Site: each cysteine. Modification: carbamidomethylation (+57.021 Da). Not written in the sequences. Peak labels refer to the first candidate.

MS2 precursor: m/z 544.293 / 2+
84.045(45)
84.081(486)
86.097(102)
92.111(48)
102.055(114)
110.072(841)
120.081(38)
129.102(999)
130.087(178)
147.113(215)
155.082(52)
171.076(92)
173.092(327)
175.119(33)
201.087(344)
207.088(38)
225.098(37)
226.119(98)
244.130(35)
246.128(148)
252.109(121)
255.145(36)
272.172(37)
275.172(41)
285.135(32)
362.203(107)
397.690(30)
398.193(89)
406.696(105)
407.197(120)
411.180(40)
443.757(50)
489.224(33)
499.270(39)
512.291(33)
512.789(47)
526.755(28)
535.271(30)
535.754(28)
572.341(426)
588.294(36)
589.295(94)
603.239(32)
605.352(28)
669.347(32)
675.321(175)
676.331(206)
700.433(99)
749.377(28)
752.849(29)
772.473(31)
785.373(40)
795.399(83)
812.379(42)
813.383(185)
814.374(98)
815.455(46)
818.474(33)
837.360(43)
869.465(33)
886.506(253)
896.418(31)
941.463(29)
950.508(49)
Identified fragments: y1-H2O+ (129.102); K-NH3 immonium (84.081); y6+ (572.341); b2+ (201.087); a2+ (173.092); y9+ (886.506); y1+ (147.113); y1-NH3+ (130.087); E immonium (102.055); y4+ (362.203); L/I immonium (86.097); y7+ (700.433); y9++ (443.757); E-H2O immonium (84.045); y3+ (275.172); y10-H2O++ (499.270); a3+ (244.130)
Best candidate: AEADKPLSGAK with an M+1 precursor
Probability: 0.90
Lower-ranked matches: HNFM(ox)GPLKK (prob. 0.05)
Modified residues: none | Molecular formula: C46H79N13O17 | Matched intensity: 52% | Observed mass: 1086.571 Da (M+1 peak) | Order not fixed by the main ion series: A1-E2, A3-D4, P6-L7, G9-A10

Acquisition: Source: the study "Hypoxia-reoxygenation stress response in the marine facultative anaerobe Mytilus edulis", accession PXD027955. Sample source (organism): Mytilus edulis. Sample conditions: material: digestive gland mitochondria; extract: phosphoprotein enrichment; treatment: normoxic control. Peptides were produced with trypsin as the protease. For these measurements the instrument was Q Exactive.